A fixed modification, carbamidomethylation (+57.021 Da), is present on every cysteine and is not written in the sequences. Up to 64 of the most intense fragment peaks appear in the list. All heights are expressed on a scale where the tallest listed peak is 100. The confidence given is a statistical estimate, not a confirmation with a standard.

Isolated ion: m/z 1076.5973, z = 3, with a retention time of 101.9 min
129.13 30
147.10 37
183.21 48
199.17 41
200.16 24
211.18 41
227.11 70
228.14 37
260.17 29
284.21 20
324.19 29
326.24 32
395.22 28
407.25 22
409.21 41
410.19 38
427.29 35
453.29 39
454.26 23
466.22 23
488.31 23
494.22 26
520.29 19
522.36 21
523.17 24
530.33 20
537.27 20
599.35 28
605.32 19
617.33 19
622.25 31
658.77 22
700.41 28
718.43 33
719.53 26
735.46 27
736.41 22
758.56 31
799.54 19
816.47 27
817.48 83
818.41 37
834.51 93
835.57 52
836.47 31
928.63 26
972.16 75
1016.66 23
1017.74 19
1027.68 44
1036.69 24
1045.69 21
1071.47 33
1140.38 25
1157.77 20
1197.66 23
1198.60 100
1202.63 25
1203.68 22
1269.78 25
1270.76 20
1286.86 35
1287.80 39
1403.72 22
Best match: QVLSHGLVPIIEPEVTISIADKAEAEDLLK
Match confidence: 99%
Mods: none | Elemental formula: C145H243N35O47 | Calculated mass: 3226.7701 Da | Share of listed intensity explained: 43% | Source protein: Fructose-bisphosphate aldolase class 1 (MSMEG_3507, A0QY23) | Protein positions: 166-195 | Taxon: Mycolicibacterium smegmatis | Residues whose order the peaks leave open: Q1-G6, P13-T16, I17-I19, A20-A23, E24-A25, D27-L28
Assignments:
129.13 30 y1-H2O
147.10 37 y1
183.21 48 unassigned
199.17 41 unassigned
200.16 24 unassigned
211.18 41 unassigned
227.11 70 unassigned
228.14 37 unassigned
260.17 29 y2
284.21 20 unassigned
324.19 29 b3-NH3
326.24 32 unassigned
395.22 28 unassigned
407.25 22 unassigned
409.21 41 y7++
410.19 38 unassigned
427.29 35 unassigned
453.29 39 unassigned
454.26 23 unassigned
466.22 23 b9++
488.31 23 y4
494.22 26 unassigned
520.29 19 unassigned
522.36 21 unassigned
523.17 24 b10++
530.33 20 unassigned
537.27 20 unassigned
599.35 28 y5-H2O
605.32 19 b6-NH3
617.33 19 y5
622.25 31 b6
658.77 22 unassigned
700.41 28 unassigned
718.43 33 b7-NH3
719.53 26 unassigned
735.46 27 b7
736.41 22 unassigned
758.56 31 y14++
799.54 19 unassigned
816.47 27 b8-H2O
817.48 83 y7
818.41 37 y7 iso1
834.51 93 b8
835.57 52 b8 iso1
836.47 31 unassigned
928.63 26 unassigned
972.16 75 unassigned
1016.66 23 y9 or a10
1017.74 19 unassigned
1027.68 44 unassigned
1036.69 24 unassigned
1045.69 21 unassigned
1071.47 33 unassigned
1140.38 25 y21-H2O++
1157.77 20 b11
1197.66 23 unassigned
1198.60 100 unassigned
1202.63 25 y11
1203.68 22 y11 iso1
1269.78 25 b12-NH3
1270.76 20 unassigned
1286.86 35 b12
1287.80 39 unassigned
1403.72 22 unassigned

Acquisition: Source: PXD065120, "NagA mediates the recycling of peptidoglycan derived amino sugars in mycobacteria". Sample from Mycolicibacterium smegmatis. The sample: material: whole cells; medium: Middlebrook 7H9; time: mid-exponential phase (OD600 0.8); genotype: wild type. Peptides were generated by digestion with trypsin. The mass spectrometer was Orbitrap Fusion. Fragment m/z values are accurate only to about 0.5.